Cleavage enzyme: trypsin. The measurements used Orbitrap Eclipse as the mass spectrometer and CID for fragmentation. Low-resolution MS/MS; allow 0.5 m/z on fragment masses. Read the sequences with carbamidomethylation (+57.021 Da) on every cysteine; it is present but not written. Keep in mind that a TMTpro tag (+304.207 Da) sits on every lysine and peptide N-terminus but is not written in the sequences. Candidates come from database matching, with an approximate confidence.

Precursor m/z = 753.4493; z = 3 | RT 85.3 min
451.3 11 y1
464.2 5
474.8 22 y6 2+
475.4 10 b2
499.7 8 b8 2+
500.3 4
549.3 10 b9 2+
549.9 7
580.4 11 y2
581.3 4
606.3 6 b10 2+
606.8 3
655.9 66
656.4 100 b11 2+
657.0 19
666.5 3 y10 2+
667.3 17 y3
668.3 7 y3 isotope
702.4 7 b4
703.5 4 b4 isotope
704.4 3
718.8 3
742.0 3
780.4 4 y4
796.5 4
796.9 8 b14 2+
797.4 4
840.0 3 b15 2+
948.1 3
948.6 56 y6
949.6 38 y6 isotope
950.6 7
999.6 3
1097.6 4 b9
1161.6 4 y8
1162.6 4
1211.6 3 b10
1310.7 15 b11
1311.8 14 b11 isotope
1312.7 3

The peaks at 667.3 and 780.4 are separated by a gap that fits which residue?
The difference is 113.1, which corresponds to leucine or isoleucine (L/I), residue mass 113.1.

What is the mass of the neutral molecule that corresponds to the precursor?
Computed: 2257.326 Da. Method: (m/z − 1.00728) × 3.

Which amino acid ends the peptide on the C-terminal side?
Lysine (K).

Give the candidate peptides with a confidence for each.
GINLPGAAVNVPALSEK
Confidence: 99%
Other contenders: none close

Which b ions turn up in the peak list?
b2, b4, b8, b9, b10, b11, b14 and b15.

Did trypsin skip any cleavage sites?
Missed cleavages: none.

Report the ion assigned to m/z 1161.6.
m/z 1161.6: y8, the last 8 residues (NVPALSEK), charge 1+.